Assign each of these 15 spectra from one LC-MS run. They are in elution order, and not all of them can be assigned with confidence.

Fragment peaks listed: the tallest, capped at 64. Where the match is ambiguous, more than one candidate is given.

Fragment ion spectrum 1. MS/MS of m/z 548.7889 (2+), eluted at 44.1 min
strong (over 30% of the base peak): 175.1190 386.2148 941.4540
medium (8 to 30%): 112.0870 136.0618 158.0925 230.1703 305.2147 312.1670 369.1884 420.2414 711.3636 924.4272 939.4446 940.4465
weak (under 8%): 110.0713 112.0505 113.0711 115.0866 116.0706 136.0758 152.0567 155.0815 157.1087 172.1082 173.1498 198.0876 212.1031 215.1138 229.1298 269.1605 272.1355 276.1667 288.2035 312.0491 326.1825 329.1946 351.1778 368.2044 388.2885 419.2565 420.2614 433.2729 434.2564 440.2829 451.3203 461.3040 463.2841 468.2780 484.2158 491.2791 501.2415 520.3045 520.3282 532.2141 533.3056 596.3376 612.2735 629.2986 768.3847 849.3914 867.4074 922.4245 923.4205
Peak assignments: {"175.1190": "y1", "329.1946": "y3", "386.2148": "y4", "501.2415": "y5", "629.2986": "y6", "468.2780": "b1", "596.3376": "b2", "711.3636": "b3", "768.3847": "b4", "157.1087": "y1-H2O", "158.0925": "y1-NH3", "215.1138": "y2-NH3", "312.1670": "y3-NH3", "368.2044": "y4-H2O", "369.1884": "y4-NH3", "484.2158": "y5-NH3", "612.2735": "y6-NH3", "440.2829": "a1", "155.0815": "internal GP", "212.1031": "internal GPG", "112.0870": "imm(R-NH3)", "136.0758": "imm(Y)", "305.2147": "cleaved tag"}
Potential peptides:
- [TMTpro]-YQDGPGR - 98%
Mods: a TMTpro tag on the N-terminus
Chemical formula: C41[13C]7H74N12[15N]2O15
Precursor mass error: -0.1 ppm
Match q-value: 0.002
Organism: Homo sapiens

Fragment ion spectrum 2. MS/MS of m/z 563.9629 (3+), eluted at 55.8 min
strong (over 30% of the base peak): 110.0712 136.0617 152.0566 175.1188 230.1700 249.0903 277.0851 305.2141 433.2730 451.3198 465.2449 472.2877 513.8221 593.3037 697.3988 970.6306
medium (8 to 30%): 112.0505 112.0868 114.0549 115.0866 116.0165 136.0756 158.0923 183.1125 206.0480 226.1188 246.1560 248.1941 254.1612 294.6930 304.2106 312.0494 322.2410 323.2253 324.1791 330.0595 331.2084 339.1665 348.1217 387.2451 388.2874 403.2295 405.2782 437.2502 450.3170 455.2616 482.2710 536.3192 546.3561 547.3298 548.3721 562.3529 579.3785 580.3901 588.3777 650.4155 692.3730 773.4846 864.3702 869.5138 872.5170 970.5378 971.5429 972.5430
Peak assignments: {"175.1188": "y1", "472.2877": "y4", "697.3988": "y6", "465.2449": "b1", "593.3037": "b2", "692.3730": "b3", "158.0923": "y1-NH3", "455.2616": "y4-NH3", "437.2502": "a1", "112.0868": "imm(R-NH3)", "305.2141": "cleaved tag"}
Potential peptides:
- [TMTpro]-C[Carbamidomethyl]QVQGDPQPTVR isolated at M+1 - 99%
Mods: a TMTpro tag on the N-terminus and carbamidomethylation on C1
Chemical formula: C64[13C]7H118N20[15N]2O23S
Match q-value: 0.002
Organism: Homo sapiens

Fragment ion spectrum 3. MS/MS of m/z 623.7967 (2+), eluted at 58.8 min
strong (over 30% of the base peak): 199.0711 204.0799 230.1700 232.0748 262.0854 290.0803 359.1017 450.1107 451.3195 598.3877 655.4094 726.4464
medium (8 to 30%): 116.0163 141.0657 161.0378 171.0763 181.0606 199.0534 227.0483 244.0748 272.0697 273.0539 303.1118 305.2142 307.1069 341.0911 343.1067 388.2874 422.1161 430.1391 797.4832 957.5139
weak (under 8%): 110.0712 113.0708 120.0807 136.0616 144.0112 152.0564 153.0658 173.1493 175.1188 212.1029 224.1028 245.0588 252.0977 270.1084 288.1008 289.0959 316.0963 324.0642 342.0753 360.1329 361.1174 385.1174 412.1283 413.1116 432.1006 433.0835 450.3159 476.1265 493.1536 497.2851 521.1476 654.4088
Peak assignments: {"451.3195": "y1", "598.3877": "y2", "655.4094": "y3", "726.4464": "y4", "797.4832": "y5", "957.5139": "y6", "290.0803": "b2", "450.1107": "b3", "521.1476": "b4", "272.0697": "b2-H2O", "432.1006": "b3-H2O", "262.0854": "a2", "422.1161": "a3", "493.1536": "a4", "204.0799": "internal C[Carbamidomethyl]A-CO", "232.0748": "internal C[Carbamidomethyl]A", "303.1118": "internal C[Carbamidomethyl]AA", "343.1067": "internal EC[Carbamidomethyl]A-H2O", "360.1329": "internal C[Carbamidomethyl]AAG", "361.1174": "internal EC[Carbamidomethyl]A", "120.0807": "imm(F)", "305.2142": "cleaved tag"}
Potential peptides:
- C[Carbamidomethyl]EC[Carbamidomethyl]AAGFK[TMTpro] - 99%
Mods: carbamidomethylation on C1, carbamidomethylation on C3 and a TMTpro tag on K8
Chemical formula: C46[13C]7H84N12[15N]2O16S2
Precursor mass error: -1.5 ppm
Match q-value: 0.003
Organism: Homo sapiens

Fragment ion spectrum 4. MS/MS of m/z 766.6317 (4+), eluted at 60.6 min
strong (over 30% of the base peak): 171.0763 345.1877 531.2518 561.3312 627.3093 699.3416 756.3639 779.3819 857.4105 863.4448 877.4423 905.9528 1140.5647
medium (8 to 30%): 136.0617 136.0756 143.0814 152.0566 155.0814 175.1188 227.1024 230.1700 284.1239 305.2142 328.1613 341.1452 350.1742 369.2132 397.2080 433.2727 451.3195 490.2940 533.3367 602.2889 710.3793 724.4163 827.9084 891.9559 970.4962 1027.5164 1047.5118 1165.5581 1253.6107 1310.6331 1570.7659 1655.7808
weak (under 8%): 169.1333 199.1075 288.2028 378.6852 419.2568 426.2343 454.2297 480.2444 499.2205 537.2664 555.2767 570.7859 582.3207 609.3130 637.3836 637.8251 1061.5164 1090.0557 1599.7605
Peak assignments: {"175.1188": "y1", "345.1877": "y3", "531.2518": "y5", "602.2889": "y6", "699.3416": "y7", "350.1742": "y7^2", "756.3639": "y8", "378.6852": "y8^2", "857.4105": "y9", "970.4962": "y10", "1027.5164": "y11", "1140.5647": "y12", "570.7859": "y12^2", "1253.6107": "y13", "627.3093": "y13^2", "1310.6331": "y14", "433.2727": "b1", "490.2940": "b2", "561.3312": "b3", "1061.5164": "b9", "609.3130": "b10^2", "637.8251": "b11^2", "779.3819": "b14^2", "827.9084": "b15^2", "877.4423": "b16^2", "905.9528": "b17^2", "1047.5118": "b20^2", "328.1613": "y3-NH3", "533.3367": "a3", "143.0814": "internal P[Oxidation]G-CO", "155.0814": "internal GP", "171.0763": "internal P[Oxidation]G", "199.1075": "internal P[Oxidation]P[Oxidation]-CO", "227.1024": "internal P[Oxidation]P[Oxidation]", "284.1239": "internal GP[Oxidation]P[Oxidation]", "341.1452": "internal GP[Oxidation]P[Oxidation]G", "369.2132": "internal LTGP", "397.2080": "internal P[Oxidation]P[Oxidation]GL", "480.2444": "internal P[Oxidation]P[Oxidation]GPV", "537.2664": "internal P[Oxidation]P[Oxidation]GPVG", "555.2767": "internal P[Oxidation]P[Oxidation]GLTG", "305.2142": "cleaved tag"}
Potential peptides:
- [TMTpro]-QGAP[Oxidation]GASGDRGP[Oxidation]P[Oxidation]GPVGP[Oxidation]P[Oxidation]GLTGPAGEP[Oxidation]GR - 65%
- other - 35%

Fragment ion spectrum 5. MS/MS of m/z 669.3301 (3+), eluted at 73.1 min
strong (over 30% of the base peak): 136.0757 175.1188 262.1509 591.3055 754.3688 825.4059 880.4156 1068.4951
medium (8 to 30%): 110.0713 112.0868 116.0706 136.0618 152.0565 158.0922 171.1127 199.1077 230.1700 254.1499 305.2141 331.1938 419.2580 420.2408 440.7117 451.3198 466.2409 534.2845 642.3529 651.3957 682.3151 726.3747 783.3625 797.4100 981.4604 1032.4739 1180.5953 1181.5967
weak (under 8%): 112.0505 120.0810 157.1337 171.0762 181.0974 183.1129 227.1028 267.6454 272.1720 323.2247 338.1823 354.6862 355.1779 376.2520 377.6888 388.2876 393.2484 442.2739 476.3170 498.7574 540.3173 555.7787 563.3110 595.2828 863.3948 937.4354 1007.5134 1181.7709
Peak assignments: {"175.1188": "y1", "338.1823": "y2", "466.2409": "y3", "595.2828": "y4", "682.3151": "y5", "783.3625": "y6", "880.4156": "y7", "440.7117": "y7^2", "981.4604": "y8", "1068.4951": "y9", "419.2580": "b1", "534.2845": "b2", "591.3055": "b3", "754.3688": "b4", "825.4059": "b5", "158.0922": "y1-NH3", "863.3948": "y7-NH3", "1007.5134": "b7-H2O", "563.3110": "a3", "726.3747": "a4", "797.4100": "a5", "171.1127": "internal TP-CO", "181.0974": "internal TP-H2O", "199.1077": "internal TP", "112.0868": "imm(R-NH3)", "136.0757": "imm(Y)", "305.2141": "cleaved tag"}
Potential peptides:
- [TMTpro]-NN[Deamidated]GYAISTPTSEQYR - 75%
- [TMTpro]-N[Deamidated]NGYAISTPTSEQYR - 25%
Organism: Homo sapiens

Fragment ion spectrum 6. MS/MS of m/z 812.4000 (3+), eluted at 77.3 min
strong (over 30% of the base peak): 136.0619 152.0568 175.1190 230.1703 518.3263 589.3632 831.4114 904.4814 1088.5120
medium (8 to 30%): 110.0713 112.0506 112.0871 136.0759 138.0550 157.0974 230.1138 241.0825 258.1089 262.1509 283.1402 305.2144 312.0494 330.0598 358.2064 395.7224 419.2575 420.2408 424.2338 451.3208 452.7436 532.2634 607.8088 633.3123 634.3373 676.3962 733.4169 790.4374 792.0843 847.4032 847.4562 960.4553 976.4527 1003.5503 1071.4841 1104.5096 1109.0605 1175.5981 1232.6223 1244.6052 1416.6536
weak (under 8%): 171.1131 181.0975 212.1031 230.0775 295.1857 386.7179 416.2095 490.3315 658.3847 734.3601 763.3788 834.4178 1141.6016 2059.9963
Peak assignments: no ion series assigned
Potential peptides: no confident match

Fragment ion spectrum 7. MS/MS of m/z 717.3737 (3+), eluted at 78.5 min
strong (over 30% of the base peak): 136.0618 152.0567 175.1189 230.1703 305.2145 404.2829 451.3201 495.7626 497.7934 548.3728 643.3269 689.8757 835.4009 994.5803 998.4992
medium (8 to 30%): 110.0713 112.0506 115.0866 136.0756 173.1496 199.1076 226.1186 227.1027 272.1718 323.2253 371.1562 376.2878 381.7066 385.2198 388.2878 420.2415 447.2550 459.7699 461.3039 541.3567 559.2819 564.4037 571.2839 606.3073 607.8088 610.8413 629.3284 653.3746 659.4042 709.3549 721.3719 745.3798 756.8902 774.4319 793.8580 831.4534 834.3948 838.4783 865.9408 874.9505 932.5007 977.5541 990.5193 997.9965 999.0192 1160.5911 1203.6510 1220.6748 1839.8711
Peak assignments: {"451.3201": "y1", "564.4037": "y2", "1160.5911": "y7", "865.9408": "y12^2", "420.2415": "b1", "606.3073": "b3", "381.7066": "b4^2", "990.5193": "b6", "495.7626": "b6^2", "793.8580": "b11^2", "745.3798": "b4-NH3", "559.2819": "b8-NH3^2", "385.2198": "internal DRL", "136.0756": "imm(Y)", "305.2145": "cleaved tag"}
Potential peptides:
- [TMTpro]-DADRLN[Deamidated]SGC[Carbamidomethyl]YELK[TMTpro] - 98%
Mods: a TMTpro tag on the N-terminus, deamidation on N6, carbamidomethylation on C9 and a TMTpro tag on K13
Chemical formula: C79[13C]14H150N20[15N]4O31S
Precursor mass error: +1.0 ppm
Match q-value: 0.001
Organism: Homo sapiens

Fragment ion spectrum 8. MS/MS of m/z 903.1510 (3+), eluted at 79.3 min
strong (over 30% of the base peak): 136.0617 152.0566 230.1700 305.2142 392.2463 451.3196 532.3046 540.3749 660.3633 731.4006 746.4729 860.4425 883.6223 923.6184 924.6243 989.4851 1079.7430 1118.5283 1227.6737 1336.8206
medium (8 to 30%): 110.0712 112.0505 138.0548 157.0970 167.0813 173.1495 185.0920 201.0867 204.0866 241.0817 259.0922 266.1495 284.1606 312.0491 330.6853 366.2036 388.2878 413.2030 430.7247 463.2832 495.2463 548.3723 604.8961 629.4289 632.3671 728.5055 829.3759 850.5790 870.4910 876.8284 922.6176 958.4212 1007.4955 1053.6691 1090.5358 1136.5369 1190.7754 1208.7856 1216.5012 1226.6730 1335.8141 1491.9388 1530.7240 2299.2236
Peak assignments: {"451.3196": "y1", "883.6223": "y2", "1079.7430": "y4", "540.3749": "y4^2", "1208.7856": "y5", "604.8961": "y5^2", "1491.9388": "y8", "746.4729": "y8^2", "392.2463": "b1", "463.2832": "b2", "829.3759": "b5", "958.4212": "b6", "1216.5012": "b8", "1190.7754": "y5-H2O", "532.3046": "b3-H3PO4", "660.3633": "b4-H3PO4", "731.4006": "b5-H3PO4", "860.4425": "b6-H3PO4", "989.4851": "b7-H3PO4", "1118.5283": "b8-H3PO4", "1530.7240": "b12-H3PO4", "870.4910": "precursor-H3PO4^3", "157.0970": "internal PS-CO", "167.0813": "internal PS-H2O", "185.0920": "internal PS", "201.0867": "internal AE", "241.0817": "internal EE-H2O", "259.0922": "internal EE", "266.1495": "internal PSV-H2O", "284.1606": "internal PSV", "413.2030": "internal EPSV", "629.4289": "internal PVK[TMTpro]", "305.2142": "cleaved tag"}
Potential peptides:
- [TMTpro]-SAS[Phospho]QAEEEPSVEPVK[TMTpro]K[TMTpro] - 98%
Mods: a TMTpro tag on the N-terminus, phosphorylation on S3, a TMTpro tag on K15 and a TMTpro tag on K16
Chemical formula: C96[13C]21H195N22[15N]6O41P
Precursor mass error: +0.5 ppm
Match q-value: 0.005
Organism: Homo sapiens

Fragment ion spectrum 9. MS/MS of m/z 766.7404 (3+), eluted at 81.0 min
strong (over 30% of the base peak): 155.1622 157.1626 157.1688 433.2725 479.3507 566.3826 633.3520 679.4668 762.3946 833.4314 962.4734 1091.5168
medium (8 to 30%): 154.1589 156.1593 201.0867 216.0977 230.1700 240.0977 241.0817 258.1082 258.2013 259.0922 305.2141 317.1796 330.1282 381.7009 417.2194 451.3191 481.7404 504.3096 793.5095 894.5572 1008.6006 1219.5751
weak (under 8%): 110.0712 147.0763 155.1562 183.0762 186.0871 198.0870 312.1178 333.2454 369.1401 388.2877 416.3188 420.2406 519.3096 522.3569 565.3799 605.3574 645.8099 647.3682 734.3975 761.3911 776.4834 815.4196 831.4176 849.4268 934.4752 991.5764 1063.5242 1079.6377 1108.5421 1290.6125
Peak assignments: {"504.3096": "b2", "633.3520": "b3", "833.4314": "b5", "962.4734": "b6", "815.4196": "b5-H2O", "605.3574": "a3", "934.4752": "a6", "305.2141": "cleaved tag"}
Potential peptides:
- [TMTpro]-AQEAEEAGAALRTARAGYR isolated at M+3 - 45%
- [TMTpro]-QAEAEEAGAALRTARAGYR isolated at M+3 - 5%
- other - 50%

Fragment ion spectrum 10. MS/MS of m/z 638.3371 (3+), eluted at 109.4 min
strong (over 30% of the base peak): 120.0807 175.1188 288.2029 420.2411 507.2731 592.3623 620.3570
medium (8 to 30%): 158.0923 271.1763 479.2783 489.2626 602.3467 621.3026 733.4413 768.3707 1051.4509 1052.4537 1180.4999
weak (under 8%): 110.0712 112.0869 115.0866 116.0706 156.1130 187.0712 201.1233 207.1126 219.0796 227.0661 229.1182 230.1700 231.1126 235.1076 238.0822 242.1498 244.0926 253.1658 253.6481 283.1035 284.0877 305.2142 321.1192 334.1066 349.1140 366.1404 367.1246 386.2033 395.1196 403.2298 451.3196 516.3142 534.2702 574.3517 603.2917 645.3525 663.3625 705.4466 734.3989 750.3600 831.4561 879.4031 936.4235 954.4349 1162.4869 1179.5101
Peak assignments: {"175.1188": "y1", "288.2029": "y2", "516.3142": "y4", "831.4561": "y7", "663.3625": "b4", "734.3989": "b5", "158.0923": "y1-NH3", "271.1763": "y2-NH3", "645.3525": "b4-H2O", "201.1233": "internal SI", "229.1182": "internal ID", "112.0869": "imm(R-NH3)", "120.0807": "imm(F)", "305.2142": "cleaved tag"}
Potential peptides:
- [TMTpro]-AEASAFAESIDVELR isolated at M+1 - 55%
- other - 45%

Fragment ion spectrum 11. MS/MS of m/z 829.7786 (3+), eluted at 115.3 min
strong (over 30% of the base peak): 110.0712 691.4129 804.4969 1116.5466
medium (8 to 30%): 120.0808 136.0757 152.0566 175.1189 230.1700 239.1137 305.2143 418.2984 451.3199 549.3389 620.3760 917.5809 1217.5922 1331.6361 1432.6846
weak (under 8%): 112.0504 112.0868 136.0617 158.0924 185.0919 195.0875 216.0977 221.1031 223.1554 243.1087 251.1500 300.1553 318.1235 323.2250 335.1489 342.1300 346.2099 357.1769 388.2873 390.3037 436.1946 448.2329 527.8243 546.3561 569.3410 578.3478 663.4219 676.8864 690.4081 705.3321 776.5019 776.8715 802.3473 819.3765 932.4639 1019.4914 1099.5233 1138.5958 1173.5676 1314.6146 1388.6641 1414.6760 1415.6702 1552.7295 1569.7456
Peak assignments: {"175.1189": "y1", "335.1489": "y2", "448.2329": "y3", "705.3321": "y5", "819.3765": "y6", "932.4639": "y7", "1019.4914": "y8", "1116.5466": "y9", "1217.5922": "y10", "1331.6361": "y11", "1432.6846": "y12", "1569.7456": "y13", "418.2984": "b1", "549.3389": "b2", "620.3760": "b3", "691.4129": "b4", "804.4969": "b5", "917.5809": "b6", "527.8243": "b7^2", "578.3478": "b8^2", "158.0924": "y1-NH3", "318.1235": "y2-NH3", "802.3473": "y6-NH3", "1099.5233": "y9-NH3", "1314.6146": "y11-NH3", "1414.6760": "y12-H2O", "1415.6702": "y12-NH3", "1552.7295": "y13-NH3", "569.3410": "b8-H2O^2", "676.8864": "b10-H2O^2", "390.3037": "a1", "663.4219": "a4", "776.5019": "a5", "185.0919": "internal PS", "216.0977": "internal TN", "221.1031": "internal HT-H2O", "223.1554": "internal LH-CO", "239.1137": "internal HT", "243.1087": "internal NQ", "251.1500": "internal LH", "110.0712": "imm(H)", "112.0868": "imm(R-NH3)", "305.2143": "cleaved tag"}
Potential peptides:
- [TMTpro]-LMAALLHTNTPSINQELC[Carbamidomethyl]R isolated at M+1 - 99%
Mods: a TMTpro tag on the N-terminus and carbamidomethylation on C18
Chemical formula: C100[13C]7H181N29[15N]2O32S2
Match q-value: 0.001
Organism: Homo sapiens

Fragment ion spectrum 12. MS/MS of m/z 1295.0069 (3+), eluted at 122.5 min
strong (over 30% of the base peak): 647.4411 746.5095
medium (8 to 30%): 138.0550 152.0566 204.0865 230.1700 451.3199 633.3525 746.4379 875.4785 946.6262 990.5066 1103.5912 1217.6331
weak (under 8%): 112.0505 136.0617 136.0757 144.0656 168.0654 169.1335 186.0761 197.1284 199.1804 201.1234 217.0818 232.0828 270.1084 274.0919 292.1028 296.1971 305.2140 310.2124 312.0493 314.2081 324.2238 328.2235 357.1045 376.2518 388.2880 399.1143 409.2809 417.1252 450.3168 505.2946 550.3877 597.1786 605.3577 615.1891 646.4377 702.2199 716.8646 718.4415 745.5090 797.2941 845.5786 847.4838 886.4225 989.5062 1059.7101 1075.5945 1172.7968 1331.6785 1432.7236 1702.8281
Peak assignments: {"451.3199": "y1", "550.3877": "y2", "647.4411": "y3", "324.2238": "y3^2", "746.5095": "y4", "845.5786": "y5", "946.6262": "y6", "1059.7101": "y7", "1172.7968": "y8", "376.2518": "b1", "505.2946": "b2", "633.3525": "b3", "746.4379": "b4", "875.4785": "b5", "990.5066": "b6", "1103.5912": "b7", "1217.6331": "b8", "1331.6785": "b9", "1432.7236": "b10", "605.3577": "a3", "718.4415": "a4", "847.4838": "a5", "1075.5945": "a7", "169.1335": "internal VP-CO", "197.1284": "internal VP", "201.1234": "internal SL", "217.0818": "internal ES", "296.1971": "internal VVP", "310.2124": "internal LIT-H2O", "314.2081": "internal SLL", "328.2235": "internal LIT", "417.1252": "internal EGDD", "305.2140": "cleaved tag"}
Potential peptides:
- [TMTpro]-AEQIEDINNTGTESASEEGDDSLLITVVPVK[TMTpro] isolated at M+1 - 99%
Mods: a TMTpro tag on the N-terminus and a TMTpro tag on K31
Chemical formula: C153[13C]14H275N37[15N]4O63
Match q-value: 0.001
Organism: Homo sapiens

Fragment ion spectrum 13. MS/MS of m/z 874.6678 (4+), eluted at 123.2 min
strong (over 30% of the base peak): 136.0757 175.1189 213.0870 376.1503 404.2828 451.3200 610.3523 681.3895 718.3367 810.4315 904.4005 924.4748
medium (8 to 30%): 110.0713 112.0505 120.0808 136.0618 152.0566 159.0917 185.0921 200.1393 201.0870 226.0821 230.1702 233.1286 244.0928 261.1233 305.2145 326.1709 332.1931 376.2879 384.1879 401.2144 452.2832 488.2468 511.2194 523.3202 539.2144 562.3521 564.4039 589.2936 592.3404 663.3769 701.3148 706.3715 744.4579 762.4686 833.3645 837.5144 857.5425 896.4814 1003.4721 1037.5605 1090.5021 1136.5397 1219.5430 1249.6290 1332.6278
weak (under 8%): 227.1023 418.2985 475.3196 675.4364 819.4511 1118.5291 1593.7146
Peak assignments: {"175.1189": "y1", "401.2144": "y3", "488.2468": "y4", "589.2936": "y5", "718.3367": "y6", "833.3645": "y7", "904.4005": "y8", "1003.4721": "y9", "1090.5021": "y10", "1219.5430": "y11", "1332.6278": "y12", "1593.7146": "y15", "452.2832": "b1", "523.3202": "b2", "610.3523": "b3", "681.3895": "b4", "810.4315": "b5", "924.4748": "b6", "1037.5605": "b7", "1249.6290": "b9", "384.1879": "y3-NH3", "701.3148": "y6-NH3", "592.3404": "b3-H2O", "663.3769": "b4-H2O", "896.4814": "a6", "185.0921": "internal SP", "201.0870": "internal AE", "213.0870": "internal PD", "226.0821": "internal EN-H2O", "227.1023": "internal PE", "233.1286": "internal PY-CO", "244.0928": "internal EN", "261.1233": "internal PY", "326.1709": "internal IPD", "376.1503": "internal PYD", "539.2144": "internal PYDY", "120.0808": "imm(F)", "136.0757": "imm(Y)", "305.2145": "cleaved tag"}
Potential peptides:
- [TMTpro]-FASAENIPDLPYDYSSSLESVADETSPER isolated at M+2 - 99%
Mods: a TMTpro tag on the N-terminus
Chemical formula: C146[13C]7H230N34[15N]2O57
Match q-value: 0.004
Organism: Homo sapiens

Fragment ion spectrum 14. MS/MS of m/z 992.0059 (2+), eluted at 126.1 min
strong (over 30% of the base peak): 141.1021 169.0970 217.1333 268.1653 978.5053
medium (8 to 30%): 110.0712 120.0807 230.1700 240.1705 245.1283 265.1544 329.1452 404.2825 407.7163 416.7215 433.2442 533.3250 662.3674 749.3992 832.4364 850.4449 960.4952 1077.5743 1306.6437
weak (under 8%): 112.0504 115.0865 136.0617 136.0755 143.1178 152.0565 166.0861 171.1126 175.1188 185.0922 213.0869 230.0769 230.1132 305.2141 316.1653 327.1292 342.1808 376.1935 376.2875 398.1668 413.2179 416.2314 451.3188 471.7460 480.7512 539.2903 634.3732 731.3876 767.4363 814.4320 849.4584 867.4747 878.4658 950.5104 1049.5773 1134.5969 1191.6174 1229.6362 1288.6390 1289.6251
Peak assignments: {"166.0861": "y1", "265.1544": "y2", "433.2442": "y4", "404.2825": "b1", "533.3250": "b2", "662.3674": "b3", "749.3992": "b4", "850.4449": "b5", "978.5053": "b6", "1077.5743": "b7", "1134.5969": "b8", "1191.6174": "b9", "1306.6437": "b10", "731.3876": "b4-H2O", "832.4364": "b5-H2O", "960.4952": "b6-H2O", "1288.6390": "b10-H2O", "1289.6251": "b10-NH3", "376.2875": "a1", "634.3732": "a3", "950.5104": "a6", "1049.5773": "a7", "141.1021": "internal PA-CO", "143.1178": "internal AV-CO", "169.0970": "internal PA", "171.1126": "internal AV", "185.0922": "internal DP-CO", "213.0869": "internal DP", "217.1333": "internal PF-CO", "230.0769": "internal GGD", "230.1132": "internal TQ", "245.1283": "internal PF", "268.1653": "internal PAV", "316.1653": "internal FPA", "327.1292": "internal GGDP", "329.1452": "internal VGGD", "342.1808": "internal PFP", "413.2179": "internal PFPA", "120.0807": "imm(F)", "305.2141": "cleaved tag"}
Potential peptides:
- [TMTpro]-VEESTQVGGDPFPAVF - 99%
Mods: a TMTpro tag on the N-terminus
Chemical formula: C84[13C]7H136N18[15N]2O29
Precursor mass error: +0.7 ppm
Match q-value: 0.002
Organism: Homo sapiens

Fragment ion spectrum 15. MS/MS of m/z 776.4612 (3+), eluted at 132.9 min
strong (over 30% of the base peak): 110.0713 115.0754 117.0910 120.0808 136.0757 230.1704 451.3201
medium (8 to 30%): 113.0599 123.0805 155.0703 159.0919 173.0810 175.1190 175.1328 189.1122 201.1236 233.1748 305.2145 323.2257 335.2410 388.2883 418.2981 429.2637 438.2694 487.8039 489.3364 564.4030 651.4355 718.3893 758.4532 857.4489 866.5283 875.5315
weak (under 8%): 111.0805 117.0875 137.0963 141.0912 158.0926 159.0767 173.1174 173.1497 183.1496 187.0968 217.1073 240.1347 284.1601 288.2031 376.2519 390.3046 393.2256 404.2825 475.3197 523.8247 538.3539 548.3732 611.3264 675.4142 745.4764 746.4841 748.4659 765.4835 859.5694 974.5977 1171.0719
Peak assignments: {"451.3201": "y1", "564.4030": "y2", "651.4355": "y3", "765.4835": "y4", "866.5283": "y5", "418.2981": "b1", "489.3364": "b2", "675.4142": "b3", "875.5315": "b5", "974.5977": "b6", "523.8247": "y7-H2O^2", "758.4532": "b4-H2O", "390.3046": "a1", "159.0919": "imm(W)", "305.2145": "cleaved tag"}
Potential peptides:
- [TMTpro]-LAWTVVASEVVTNSLK[TMTpro] isolated at M+2 - 99%
Mods: a TMTpro tag on the N-terminus and a TMTpro tag on K16
Chemical formula: C94[13C]14H179N21[15N]4O30
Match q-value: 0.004
Organism: Homo sapiens

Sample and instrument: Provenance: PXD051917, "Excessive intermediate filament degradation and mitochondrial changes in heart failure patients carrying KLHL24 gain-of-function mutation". The sample material stems from Homo sapiens. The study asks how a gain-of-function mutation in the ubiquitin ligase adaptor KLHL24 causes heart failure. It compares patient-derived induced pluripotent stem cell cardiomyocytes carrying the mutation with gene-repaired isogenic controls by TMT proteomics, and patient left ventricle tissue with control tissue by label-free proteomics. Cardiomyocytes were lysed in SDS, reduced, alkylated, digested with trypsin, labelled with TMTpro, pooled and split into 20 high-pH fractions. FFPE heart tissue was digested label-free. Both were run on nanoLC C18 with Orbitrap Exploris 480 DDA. Enzyme used for proteolysis: trypsin. Instrument: Orbitrap Exploris 480, HCD.